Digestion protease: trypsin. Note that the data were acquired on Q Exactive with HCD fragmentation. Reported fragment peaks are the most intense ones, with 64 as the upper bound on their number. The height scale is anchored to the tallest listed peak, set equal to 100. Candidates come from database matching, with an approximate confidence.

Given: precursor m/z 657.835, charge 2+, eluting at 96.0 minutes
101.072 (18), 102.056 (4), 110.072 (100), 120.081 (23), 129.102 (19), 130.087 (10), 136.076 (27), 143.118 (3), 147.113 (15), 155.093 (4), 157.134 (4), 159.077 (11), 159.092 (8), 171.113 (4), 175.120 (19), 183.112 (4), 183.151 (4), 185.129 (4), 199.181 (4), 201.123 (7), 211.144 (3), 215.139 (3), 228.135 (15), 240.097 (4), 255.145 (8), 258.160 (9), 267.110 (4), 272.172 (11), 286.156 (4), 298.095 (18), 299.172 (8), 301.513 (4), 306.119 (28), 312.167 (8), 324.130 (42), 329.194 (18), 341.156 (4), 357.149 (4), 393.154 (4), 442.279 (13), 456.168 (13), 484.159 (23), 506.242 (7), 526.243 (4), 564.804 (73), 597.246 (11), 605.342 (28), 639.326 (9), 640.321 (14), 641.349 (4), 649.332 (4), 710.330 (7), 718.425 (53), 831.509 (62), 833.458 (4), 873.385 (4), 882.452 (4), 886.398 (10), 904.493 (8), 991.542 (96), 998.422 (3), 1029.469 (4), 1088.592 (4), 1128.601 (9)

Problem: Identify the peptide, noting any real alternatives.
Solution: GEHC[+57.0215]ILYLGPR [99%]

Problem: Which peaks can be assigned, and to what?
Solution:
mz,ion
175.120,y1+
272.172,y2+
329.194,y3+
442.279,y4+
605.342,y5+
718.425,y6+
831.509,y7+
991.542,y8+
1128.601,y9+
564.804,y9++
324.130,b3+
484.159,b4+
597.246,b5+
710.330,b6+
873.385,b7+
255.145,y2-NH3+
312.167,y3-NH3+
306.119,b3-H2O+
159.077,a2+
456.168,a4+
143.118,internal-LG-CO
171.113,internal-LG
267.110,internal-EH
298.095,internal-HC[+57.0215]
102.056,imm E
110.072,imm H
136.076,imm Y

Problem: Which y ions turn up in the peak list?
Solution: y1, y2, y3, y4, y5, y6, y7, y8 and y9.

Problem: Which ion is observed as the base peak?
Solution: The peak at m/z 110.072 is assigned to imm H, which represents the immonium ion of histidine.

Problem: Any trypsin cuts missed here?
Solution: None.

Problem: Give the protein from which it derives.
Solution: peptidylprolyl isomerase (FKBP5, A0A8V1AE18, Gallus gallus), residues 253 to 263; it is shared, with other genes numbering 2.